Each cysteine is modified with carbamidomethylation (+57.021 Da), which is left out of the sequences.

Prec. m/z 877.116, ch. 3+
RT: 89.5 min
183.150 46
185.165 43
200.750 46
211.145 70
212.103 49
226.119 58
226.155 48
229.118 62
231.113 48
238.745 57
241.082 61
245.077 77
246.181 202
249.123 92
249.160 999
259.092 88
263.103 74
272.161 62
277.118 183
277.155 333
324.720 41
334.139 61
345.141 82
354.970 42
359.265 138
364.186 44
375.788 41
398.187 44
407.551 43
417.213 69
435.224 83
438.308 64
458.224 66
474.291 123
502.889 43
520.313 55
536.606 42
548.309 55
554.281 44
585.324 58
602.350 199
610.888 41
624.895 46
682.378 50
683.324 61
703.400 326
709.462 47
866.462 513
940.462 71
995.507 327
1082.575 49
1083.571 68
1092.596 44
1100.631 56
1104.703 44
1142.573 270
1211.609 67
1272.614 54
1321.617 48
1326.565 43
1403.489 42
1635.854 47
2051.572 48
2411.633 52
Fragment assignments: 246.181 y2 | 359.265 y3 | 474.291 y4 | 602.350 y5 | 703.400 y6 | 866.462 y7 | 995.507 y8 | 1142.573 y9 | 277.155 b2 | 364.186 b3 | 435.224 b4 | 548.309 b5 | 1100.631 b10 | 585.324 y5-NH3 | 417.213 b4-H2O | 249.160 a2 | 520.313 a5 | 183.150 internal PL-CO | 211.145 internal PL | 226.155 internal KP | 229.118 internal DL | 241.082 internal EE-H2O | 245.077 internal DE | 249.123 internal EF-CO | 259.092 internal EE | 272.161 internal LSA | 277.118 internal EF | 345.141 internal TQD | 438.308 internal KPLV | 458.224 internal TQDL | 554.281 internal PLVDE | 683.324 internal PLVDEE
Top candidate: YLSAIKPLVDEEEFEYTQDLVK
Confidence: high, 99%
Modified residues: none | Molecular formula: C121H185N25O40 | Bonds covered: 13 of 21 | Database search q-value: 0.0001 | Precursor neutral mass: 2628.326 Da | Order not fixed by the main ion series: Y1-L2, K6-D10, V21-K22

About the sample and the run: Protease for the digest: trypsin. The data come from Q Exactive.